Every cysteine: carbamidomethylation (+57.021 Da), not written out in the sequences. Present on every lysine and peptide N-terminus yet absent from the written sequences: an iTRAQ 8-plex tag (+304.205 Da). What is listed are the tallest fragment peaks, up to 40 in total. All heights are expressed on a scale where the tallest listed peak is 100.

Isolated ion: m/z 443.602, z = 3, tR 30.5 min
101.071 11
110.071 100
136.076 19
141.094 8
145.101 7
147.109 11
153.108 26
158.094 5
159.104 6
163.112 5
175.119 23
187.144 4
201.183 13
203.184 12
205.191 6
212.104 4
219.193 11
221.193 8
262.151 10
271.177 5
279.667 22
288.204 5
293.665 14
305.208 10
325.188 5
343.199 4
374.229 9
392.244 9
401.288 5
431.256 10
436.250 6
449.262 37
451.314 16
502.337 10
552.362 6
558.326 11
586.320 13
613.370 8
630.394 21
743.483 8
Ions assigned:
101.07  imm Q
110.07  imm H
158.09  y1-NH3
175.12  y1
271.18  y2-NH3
288.20  y2
293.67  b3++
325.19  int. IQT-H2O
343.20  int. IQT
392.24  b1
401.29  y3
431.26  b2-H2O
449.26  b2
502.34  y4
558.33  a3
586.32  b3
613.37  y5-NH3
630.39  y5
743.48  y6
Best match: SGHIQTLLR
Confidence in the match: 99%
Runners-up: none
Matched intensity: 58% | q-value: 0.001 | Species: Capra hircus | Residues the ladder does not order: none

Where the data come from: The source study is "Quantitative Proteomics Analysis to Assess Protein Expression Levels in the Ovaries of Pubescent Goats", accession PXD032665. The sample under study is from Capra hircus. The sample: strain: Anhui white goat; material: ovary; itraq mix: prepubertal and pubertal ovaries. Digest: trypsin. These spectra were measured on Q Exactive HF.